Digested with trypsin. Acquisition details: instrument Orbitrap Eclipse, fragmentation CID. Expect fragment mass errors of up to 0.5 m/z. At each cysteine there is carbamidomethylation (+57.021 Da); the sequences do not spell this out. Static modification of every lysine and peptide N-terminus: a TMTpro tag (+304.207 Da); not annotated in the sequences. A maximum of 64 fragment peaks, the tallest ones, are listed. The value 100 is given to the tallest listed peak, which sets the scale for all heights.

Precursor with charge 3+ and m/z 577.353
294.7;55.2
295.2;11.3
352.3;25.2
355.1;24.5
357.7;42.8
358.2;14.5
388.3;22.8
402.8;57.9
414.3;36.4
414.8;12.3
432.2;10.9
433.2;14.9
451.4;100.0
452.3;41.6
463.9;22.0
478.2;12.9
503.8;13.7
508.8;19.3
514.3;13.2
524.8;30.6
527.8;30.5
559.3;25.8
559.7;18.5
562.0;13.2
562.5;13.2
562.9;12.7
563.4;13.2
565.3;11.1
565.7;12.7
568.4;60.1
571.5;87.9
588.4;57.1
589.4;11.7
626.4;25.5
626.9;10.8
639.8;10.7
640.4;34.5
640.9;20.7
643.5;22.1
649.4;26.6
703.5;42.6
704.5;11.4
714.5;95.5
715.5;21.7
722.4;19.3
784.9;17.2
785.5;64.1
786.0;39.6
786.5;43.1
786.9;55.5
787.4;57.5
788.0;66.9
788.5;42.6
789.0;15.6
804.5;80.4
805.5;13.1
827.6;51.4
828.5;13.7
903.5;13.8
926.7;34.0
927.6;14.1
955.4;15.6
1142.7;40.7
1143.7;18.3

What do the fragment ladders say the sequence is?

The uncharged mass of the precursor at m/z 577.353 (3+) is 1729.037 Da.

y series, read from the C-terminus, beginning at water plus a proton (19.018):
y1 451.4: +432.4 = K(+304.21)
y2 588.4: +137.0 = H
y3 703.5: +115.1 = D
y4 804.5: +101.0 = T
y5 903.5: +99.0 = V
Whole peptide (MH+) minus the last y ion: 826.5 = unidentified residues

The b ions, taken from the N-terminus, build up from a proton (1.007):
b? 433.2: +432.2 = a gap consistent with Q, or A + G, after taking off the terminal +304.21
b? 643.5: +210.3 = a gap consistent with L/I + P
b? 714.5: +71.0 = A
b? 827.6: +113.1 = L/I
b? 926.7: +99.1 = V
b? 1142.7: +216.0 = a gap consistent with D + T, or E + S
Spacing between the final b ion and MH+ minus water: 569.3 = a gap consistent with H + K(+304.21)

Reading, N- to C-terminus: {432.2}{210.3}ALVTDHK (unresolved stretches are given as masses). Leu and Ile weigh the same, so both are written L.

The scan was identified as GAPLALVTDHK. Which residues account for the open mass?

- [TMTpro]-GA: calculated 432.266, observed 432.2
- PL: calculated 210.137, observed 210.3
Total: 1729.038 Da calculated, 1729.037 Da from the precursor.

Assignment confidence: confident
Fragment ions: 451.4 [y_1]; 714.5 [b_5]; 571.5 [prec-H2O+++]; 804.5 [y_4]; 402.8 [y_4++]; 588.4 [y_2]; 827.6 [b_6]; 357.7 [b_5++]; 703.5 [y_3]; 1142.7 [b_9]; 414.3 [b_6++]; 640.4 [b_10++]; 926.7 [b_7]; 649.4 [y_9++]; 352.3 [y_3++]; 643.5 [b_4]; 463.9 [b_7++]; 715.5 [b_5 13C]; 508.8 [y_6++]; 1143.7 [b_9 13C]; 433.2 [b_2]; 927.6 [b_7 13C]; 903.5 [y_5]; 828.5 [b_6 13C]; 514.3 [b_8++]; 805.5 [y_4 13C]; 589.4 [y_2 13C]; 704.5 [y_3 13C]